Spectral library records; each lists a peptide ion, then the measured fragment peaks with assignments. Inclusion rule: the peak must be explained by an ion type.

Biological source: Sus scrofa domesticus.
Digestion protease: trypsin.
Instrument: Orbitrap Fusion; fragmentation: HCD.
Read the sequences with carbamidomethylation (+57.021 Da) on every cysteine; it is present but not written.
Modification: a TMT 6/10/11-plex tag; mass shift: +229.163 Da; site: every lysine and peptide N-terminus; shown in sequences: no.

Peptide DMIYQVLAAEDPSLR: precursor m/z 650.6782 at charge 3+
101.07 (61) [Q immonium]
102.05 (121) [E immonium]
136.08 (420) [Y immonium]
175.12 (281) [y1]
201.12 (69) [SL internal]
230.17 (288) [tag ion]
292.13 (108) [YQ internal]
345.20 (115) [b1]
448.24 (46) [a2]
455.26 (85) [y4-NH3]
472.29 (999) [y4]
476.24 (264) [b2]
561.33 (76) [a3]
587.32 (52) [y5]
589.32 (666) [b3]
716.36 (58) [y6]
752.38 (326) [b4]
787.39 (159) [y7]
852.45 (98) [a5]
858.43 (221) [y8]
880.44 (491) [b5]
971.51 (87) [y9]
979.51 (133) [b6]
Confidence: almost certain